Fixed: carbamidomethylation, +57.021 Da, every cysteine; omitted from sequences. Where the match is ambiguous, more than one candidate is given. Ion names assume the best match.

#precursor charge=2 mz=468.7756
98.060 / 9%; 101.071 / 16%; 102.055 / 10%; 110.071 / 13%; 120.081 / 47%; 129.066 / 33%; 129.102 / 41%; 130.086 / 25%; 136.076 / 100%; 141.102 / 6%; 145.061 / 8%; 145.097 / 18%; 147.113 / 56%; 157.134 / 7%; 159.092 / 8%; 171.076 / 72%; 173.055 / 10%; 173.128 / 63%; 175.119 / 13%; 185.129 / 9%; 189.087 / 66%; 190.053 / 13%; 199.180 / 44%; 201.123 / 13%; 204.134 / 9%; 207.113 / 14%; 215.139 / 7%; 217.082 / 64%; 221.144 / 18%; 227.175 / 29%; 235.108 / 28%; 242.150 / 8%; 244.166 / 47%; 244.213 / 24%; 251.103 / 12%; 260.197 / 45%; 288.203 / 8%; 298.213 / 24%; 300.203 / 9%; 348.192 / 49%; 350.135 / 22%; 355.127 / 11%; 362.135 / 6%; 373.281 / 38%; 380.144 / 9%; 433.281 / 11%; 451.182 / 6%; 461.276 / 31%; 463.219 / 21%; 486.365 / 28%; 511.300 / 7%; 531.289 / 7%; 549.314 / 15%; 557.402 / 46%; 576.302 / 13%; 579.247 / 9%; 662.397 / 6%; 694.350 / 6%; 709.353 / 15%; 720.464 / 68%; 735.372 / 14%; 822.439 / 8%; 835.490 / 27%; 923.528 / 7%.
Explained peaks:
y1-H2O 129.102
y1-NH3 130.086
Y immonium 136.076
y1 147.113
a2 189.087
b2 217.082
y2 260.197
int. AIL 298.213
int. YAI 348.192
int. DYA 350.135
b3-H2O 362.135
y3 373.281
b3 380.144
b4 451.182
int. YAIL 461.276
int. DYAI 463.219
y4 486.365
y5 557.402
y6 720.464
y7 835.490
Peptide call: TDYAILIK (very strong)
PTMs: none
Precursor mass error: +4.1 ppm
Explained intensity: 51%
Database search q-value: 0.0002
Organism: Entamoeba histolytica
Measured neutral mass: 935.537 Da

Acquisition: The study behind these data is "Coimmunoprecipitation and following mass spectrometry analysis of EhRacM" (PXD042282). Species of origin: Entamoeba histolytica HM-1:IMSS. Sample conditions: strain: HM-1:IMSS; material: trophozoites; genotype: HA-EhRacM overexpression; treatment: DSP crosslinking; medium: BIS medium; extract: anti-HA co-immunoprecipitation eluate. Protease for the digest: trypsin. MS/MS acquired on Orbitrap Fusion Lumos.